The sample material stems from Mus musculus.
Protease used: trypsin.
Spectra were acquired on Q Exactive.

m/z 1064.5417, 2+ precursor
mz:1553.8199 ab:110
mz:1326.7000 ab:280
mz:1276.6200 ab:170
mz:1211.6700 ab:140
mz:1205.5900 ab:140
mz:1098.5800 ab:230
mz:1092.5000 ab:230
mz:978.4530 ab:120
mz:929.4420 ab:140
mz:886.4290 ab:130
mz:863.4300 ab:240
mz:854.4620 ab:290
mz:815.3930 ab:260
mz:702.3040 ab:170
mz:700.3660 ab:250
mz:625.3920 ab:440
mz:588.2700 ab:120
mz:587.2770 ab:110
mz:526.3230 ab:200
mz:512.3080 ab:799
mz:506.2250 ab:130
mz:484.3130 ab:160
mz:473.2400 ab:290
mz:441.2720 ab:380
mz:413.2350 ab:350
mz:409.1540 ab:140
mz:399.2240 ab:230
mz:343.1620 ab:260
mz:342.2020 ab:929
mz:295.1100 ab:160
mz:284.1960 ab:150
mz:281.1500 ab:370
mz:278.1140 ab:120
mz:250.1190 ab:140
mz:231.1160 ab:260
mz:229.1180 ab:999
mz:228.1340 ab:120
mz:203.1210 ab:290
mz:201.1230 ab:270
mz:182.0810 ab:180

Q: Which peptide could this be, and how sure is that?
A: VEIVAINDPFIDLNYMVY
How sure: 99%

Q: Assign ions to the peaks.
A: 229.1180 -> b2; 342.2020 -> b3; 512.3080 -> b5; 625.3920 -> b6; 441.2720 -> b4; 281.1500 -> y2; 203.1210 -> int. MV-CO; 473.2400 -> int. DPFI; 854.4620 -> b8; 1326.7000 -> b12; 201.1230 -> a2; 231.1160 -> int. MV; 343.1620 -> int. IND; 700.3660 -> int. PFIDLN; 1098.5800 -> b10; 182.0810 -> y1; 295.1100 -> int. YM; 484.3130 -> a5; 284.1960 -> int. IVA; 250.1190 -> int. NY-CO; 409.1540 -> int. NYM; 1211.6700 -> b11; 506.2250 -> int. DLNY; 228.1340 -> int. IN; 278.1140 -> int. NY; 1553.8199 -> b14

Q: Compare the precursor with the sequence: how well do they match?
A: Calculation gives m/z 1064.5372, hence an error of +4.2 ppm.

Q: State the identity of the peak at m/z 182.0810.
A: The peak at m/z 182.0810 is y1: the last residue (Y), charge 1+.

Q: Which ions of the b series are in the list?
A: b2, b3, b4, b5, b6, b8, b10, b11, b12 and b14.

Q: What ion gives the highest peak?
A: m/z: 229.1180 | Ion: b2 | Description: the first 2 residues (VE), charge 1+